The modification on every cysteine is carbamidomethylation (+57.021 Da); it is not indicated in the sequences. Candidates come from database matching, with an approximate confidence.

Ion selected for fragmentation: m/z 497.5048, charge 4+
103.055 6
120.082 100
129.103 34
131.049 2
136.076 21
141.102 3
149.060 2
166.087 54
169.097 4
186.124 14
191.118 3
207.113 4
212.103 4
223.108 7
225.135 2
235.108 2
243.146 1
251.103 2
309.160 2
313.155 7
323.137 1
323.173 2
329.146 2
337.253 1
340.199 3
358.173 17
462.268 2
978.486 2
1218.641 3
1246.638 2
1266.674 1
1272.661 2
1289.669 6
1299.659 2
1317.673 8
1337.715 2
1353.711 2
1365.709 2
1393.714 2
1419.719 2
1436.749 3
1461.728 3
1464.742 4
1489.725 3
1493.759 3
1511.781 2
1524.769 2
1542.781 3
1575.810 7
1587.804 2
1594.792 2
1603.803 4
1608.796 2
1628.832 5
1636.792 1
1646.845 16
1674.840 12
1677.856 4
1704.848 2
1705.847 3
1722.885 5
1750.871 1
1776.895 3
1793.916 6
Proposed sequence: GKGDPNKPRGKMSSYAFF, 0.90
Mods: none
Theoretical neutral mass: 1985.9782 Da
Intensity explained: 66%
Backbone bonds with an ion: 8 of 17
Protein match: High mobility group protein B2 (Hmgb2, P30681)
Organism: Mus musculus
Neutral mass: 1985.990 Da
Residues whose order the peaks leave open: G1-K2, P5-M12, S14-Y15
What each peak is: {"y1 +F": 166.09, "y2 +F": 313.16, "b2 +GK": 186.12, "b3 +G": 243.15, "b4 +D": 358.17, "b12": 1266.67, "b13 +S": 1353.71, "b15 +SY": 1603.80, "b16 +A": 1674.84, "b2-NH3": 169.10, "b3-H2O": 225.14, "a15": 1575.81, "a16": 1646.85, "YA-CO internal": 207.11, "PN internal": 212.10, "SY-CO internal": 223.11, "YA internal": 235.11, "SY internal": 251.10, "PNK internal": 340.20, "immonium F": 120.08, "immonium Y": 136.08}

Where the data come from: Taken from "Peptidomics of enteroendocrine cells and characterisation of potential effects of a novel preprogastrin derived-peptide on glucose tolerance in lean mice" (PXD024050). The sample is from Mus musculus. Keep in mind that nobody digested this sample with a protease before measuring it. Tandem mass spectra were obtained on Q Exactive.